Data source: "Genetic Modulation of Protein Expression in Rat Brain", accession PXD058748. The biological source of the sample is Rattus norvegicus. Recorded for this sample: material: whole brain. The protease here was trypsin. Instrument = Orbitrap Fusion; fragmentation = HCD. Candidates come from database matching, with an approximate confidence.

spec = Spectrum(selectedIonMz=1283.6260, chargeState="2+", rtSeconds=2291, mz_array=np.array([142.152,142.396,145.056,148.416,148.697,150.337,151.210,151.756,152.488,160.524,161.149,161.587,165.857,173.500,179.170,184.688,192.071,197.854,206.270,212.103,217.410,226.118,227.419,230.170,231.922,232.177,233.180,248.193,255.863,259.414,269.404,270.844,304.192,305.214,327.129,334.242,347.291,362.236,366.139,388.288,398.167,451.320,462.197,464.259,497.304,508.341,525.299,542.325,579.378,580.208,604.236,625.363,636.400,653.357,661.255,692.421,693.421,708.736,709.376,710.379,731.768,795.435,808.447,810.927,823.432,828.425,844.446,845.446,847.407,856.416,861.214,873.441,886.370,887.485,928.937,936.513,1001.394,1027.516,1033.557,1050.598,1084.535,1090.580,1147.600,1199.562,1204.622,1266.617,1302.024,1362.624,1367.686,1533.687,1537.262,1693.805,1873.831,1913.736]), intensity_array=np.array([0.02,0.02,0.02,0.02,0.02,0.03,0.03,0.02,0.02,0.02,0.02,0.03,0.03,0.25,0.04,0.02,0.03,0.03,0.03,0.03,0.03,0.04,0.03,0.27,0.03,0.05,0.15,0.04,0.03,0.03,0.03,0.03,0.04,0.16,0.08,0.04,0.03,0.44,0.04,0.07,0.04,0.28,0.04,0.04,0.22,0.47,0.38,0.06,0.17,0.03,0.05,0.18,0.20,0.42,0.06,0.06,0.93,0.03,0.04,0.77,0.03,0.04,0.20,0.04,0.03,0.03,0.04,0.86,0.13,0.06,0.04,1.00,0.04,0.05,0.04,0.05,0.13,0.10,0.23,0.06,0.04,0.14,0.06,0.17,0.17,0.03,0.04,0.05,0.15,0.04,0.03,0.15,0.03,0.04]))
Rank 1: [TMTpro]-GYQGYPGGDYGGGPQDGGAGK[TMTpro] - 99%
Modifications: a TMTpro tag on the N-terminus and a TMTpro tag on K21 | Molecular formula: C100[13C]14H166N26[15N]4O37 | Mass error: -0.3 ppm | Bond coverage: 19 of 20 | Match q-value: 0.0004 | Protein's organism: Rattus norvegicus | Neutral mass: 2565.237 Da | Order not shown by the fragments: P6-G7
Fragment ions: 212.103 is internal PGG, 226.118 is internal PQ, 305.214 is whole tag, 327.129 is internal PGGD, 334.242 is a1, 362.236 is b1, 398.167 is internal GPQD, 451.320 is y1, 497.304 is a2, 508.341 is y2, 525.299 is b2, 579.378 is y3, 625.363 is a3, 636.400 is y4, 653.357 is b3, 693.421 is y5, 710.379 is b4, 808.447 is y6, 845.446 is a5, 847.407 is y16 2+, 856.416 is b5-NH3, 873.441 is b5, 928.937 is y17 2+, 936.513 is y7, 1027.516 is b7, 1033.557 is y8, 1084.535 is b8, 1090.580 is y9, 1147.600 is y10, 1199.562 is b9, 1204.622 is y11, 1362.624 is b10, 1367.686 is y12, 1533.687 is b13, 1693.805 is y16, 1873.831 is b16